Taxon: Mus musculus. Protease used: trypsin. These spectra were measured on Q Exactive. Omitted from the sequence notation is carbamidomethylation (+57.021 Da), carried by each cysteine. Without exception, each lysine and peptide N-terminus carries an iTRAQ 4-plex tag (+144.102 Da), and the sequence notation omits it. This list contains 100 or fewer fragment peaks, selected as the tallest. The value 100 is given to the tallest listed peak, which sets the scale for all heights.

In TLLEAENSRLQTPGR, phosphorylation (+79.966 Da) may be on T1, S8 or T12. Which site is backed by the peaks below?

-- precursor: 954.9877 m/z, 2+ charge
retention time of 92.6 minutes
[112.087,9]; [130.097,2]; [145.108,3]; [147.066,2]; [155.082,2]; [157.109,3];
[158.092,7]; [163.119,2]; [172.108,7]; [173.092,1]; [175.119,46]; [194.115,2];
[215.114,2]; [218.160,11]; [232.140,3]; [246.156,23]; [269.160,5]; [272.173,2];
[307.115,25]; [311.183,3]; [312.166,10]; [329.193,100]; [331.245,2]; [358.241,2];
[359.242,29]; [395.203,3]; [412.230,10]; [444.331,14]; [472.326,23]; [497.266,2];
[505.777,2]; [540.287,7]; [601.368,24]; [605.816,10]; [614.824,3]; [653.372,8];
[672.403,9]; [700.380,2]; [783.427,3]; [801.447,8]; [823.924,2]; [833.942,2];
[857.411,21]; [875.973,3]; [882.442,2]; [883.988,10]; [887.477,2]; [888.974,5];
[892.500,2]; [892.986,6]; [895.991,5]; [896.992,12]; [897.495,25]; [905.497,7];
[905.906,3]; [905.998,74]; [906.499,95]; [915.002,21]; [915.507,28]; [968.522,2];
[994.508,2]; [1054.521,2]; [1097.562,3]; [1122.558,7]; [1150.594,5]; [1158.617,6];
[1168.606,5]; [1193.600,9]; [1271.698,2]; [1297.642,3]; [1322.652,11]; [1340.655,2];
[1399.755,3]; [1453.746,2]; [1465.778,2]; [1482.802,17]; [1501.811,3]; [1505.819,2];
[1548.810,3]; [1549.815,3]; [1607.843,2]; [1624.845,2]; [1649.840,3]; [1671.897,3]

Site assignment: T12 (TLLEAENSRLQT[+79.9663]PGR). When tested against b9 at 1158.617, b10 at 1271.698 and b11 at 1399.755, the placement at T12 holds and the placement at S8 does not. The assignment to T12 agrees with b2 at 359.242, b3 at 472.326 and b4 at 601.368, while the assignment to T1 does not.

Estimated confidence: 0.99
Matched peaks:
ion	m/z
y3	329.193
parent-H3PO4(2+) isotope	906.499
parent-H3PO4(2+)	905.998
y1	175.119
b2	359.242
b4	601.368
b3	472.326
b1	246.156
b12-H3PO4	1482.802
a3	444.331
a1	218.160
y11-H3PO4(2+)	605.816
y4-H3PO4	412.230
y3-NH3	312.166
imm(R-NH3)	112.087
b5	672.403
b6	801.447
y6-H3PO4	653.372
y5-H3PO4	540.287
y1-NH3	158.092
b9	1158.617
y3-H2O	311.183
intact tag	145.108
y2	232.140
b11	1399.755
y1-H2O	157.109
b6-H2O	783.427
y9-H3PO4(2+)	505.777
b10	1271.698
b11(2+)	700.380
int(PG)	155.082
y2-NH3	215.114
a2	331.245